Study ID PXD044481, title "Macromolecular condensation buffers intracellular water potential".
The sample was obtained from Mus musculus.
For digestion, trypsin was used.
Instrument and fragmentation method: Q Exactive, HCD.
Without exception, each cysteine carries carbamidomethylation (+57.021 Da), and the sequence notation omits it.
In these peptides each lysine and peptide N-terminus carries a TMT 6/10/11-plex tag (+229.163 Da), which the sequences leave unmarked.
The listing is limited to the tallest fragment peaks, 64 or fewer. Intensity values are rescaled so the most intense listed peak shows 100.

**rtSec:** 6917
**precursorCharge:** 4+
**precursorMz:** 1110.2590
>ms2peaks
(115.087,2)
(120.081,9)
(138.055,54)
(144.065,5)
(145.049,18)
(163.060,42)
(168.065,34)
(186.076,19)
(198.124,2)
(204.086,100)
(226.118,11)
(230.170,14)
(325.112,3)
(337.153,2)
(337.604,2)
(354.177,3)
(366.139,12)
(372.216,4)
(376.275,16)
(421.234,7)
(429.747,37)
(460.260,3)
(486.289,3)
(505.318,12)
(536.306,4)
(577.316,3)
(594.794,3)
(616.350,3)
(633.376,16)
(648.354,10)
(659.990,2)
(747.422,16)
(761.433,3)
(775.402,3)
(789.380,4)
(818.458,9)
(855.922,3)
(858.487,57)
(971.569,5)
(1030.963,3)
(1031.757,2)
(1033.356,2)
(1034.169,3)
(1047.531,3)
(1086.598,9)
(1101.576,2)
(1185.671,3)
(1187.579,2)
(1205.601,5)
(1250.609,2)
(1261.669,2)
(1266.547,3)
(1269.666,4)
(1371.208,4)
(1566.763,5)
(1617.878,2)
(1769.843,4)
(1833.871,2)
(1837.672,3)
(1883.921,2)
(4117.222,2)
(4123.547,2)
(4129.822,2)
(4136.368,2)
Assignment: unassigned